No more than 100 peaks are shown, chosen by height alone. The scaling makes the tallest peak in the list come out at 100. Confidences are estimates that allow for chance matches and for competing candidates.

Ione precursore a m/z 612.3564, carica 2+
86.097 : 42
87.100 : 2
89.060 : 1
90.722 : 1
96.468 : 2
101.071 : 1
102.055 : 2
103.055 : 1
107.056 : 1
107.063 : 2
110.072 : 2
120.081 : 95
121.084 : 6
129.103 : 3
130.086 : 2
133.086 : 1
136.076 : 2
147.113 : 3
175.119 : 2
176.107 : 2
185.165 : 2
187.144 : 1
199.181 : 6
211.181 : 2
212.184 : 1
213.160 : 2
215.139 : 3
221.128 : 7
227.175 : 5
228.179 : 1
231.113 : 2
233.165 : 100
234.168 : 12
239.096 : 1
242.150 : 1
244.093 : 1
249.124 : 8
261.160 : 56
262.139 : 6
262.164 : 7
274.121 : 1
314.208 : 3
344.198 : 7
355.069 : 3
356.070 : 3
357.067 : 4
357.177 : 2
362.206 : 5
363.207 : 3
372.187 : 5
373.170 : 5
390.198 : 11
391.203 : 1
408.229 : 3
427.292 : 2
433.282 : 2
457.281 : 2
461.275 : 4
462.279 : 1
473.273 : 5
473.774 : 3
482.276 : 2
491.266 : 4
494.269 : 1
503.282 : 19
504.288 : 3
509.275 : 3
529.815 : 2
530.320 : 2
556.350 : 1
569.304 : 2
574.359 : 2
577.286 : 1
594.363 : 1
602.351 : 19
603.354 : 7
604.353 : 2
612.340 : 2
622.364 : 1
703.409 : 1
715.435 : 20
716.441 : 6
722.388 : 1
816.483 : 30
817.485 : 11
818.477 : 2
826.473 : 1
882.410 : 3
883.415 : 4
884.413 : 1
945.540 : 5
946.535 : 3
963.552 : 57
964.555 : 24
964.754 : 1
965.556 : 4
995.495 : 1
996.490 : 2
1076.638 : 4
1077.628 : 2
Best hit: FLFTLVIQDK
Assignment confidence: 99%
Modifications: none; Formula: C60H94N12O15; Calculated mass: 1222.6962 Da; Error: +1.7 ppm; Share of listed intensity explained: 89%; Bond coverage: 9 of 9; Order not fixed by the main ion series: none
Peak annotations:
ion	m/z
imm. L/I	86.097
imm. L/I isotope	87.100
imm. Q	101.071
imm. F	120.081
imm. F isotope	121.084
y1-H2O	129.103
y1-NH3	130.086
y1	147.113
int LV-CO	185.165
int TL-CO	187.144
int LV	213.160
int TL	215.139
int FT-CO	221.128
int FT-H2O	231.113
a2	233.165
a2 isotope	234.168
int IQ	242.150
int QD	244.093
int FT	249.124
b2	261.160
y2	262.139
b2 isotope	262.164
int TLV	314.208
int LFT-H2O	344.198
int IQD	357.177
int LFT	362.206
int LFT isotope	363.207
y3-H2O	372.187
y3-NH3	373.170
y3	390.198
y3 isotope	391.203
b3	408.229
int TLVI	427.292
int FTLV	461.275
int FTLV isotope	462.279
y8-H2O^2+	473.273
y8-H2O^2+ isotope	473.774
y8^2+	482.276
b4-H2O	491.266
y4	503.282
y4 isotope	504.288
b4	509.275
y9-H2O^2+	529.815
y9-H2O^2+ isotope	530.320
a5	594.363
y5	602.351
y5 isotope	603.354
y5 2nd isotope	604.353
b5	622.364
y6	715.435
y6 isotope	716.441
y7	816.483
y7 isotope	817.485
b8-NH3	945.540
b8-NH3 isotope	946.535
y8	963.552
y8 isotope	964.555
y8 2nd isotope	965.556
y9	1076.638

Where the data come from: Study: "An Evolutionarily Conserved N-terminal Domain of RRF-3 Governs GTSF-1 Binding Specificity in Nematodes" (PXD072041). Species in the dataset: Caenorhabditis briggsae and Pristionchus pacificus. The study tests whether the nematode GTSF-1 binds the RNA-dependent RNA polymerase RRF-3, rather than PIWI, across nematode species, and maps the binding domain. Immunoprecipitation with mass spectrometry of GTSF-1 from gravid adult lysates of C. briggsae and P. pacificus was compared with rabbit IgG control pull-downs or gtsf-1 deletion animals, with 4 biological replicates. enzyme=trypsin. Tandem mass spectra were obtained on Q Exactive Plus by means of HCD fragmentation.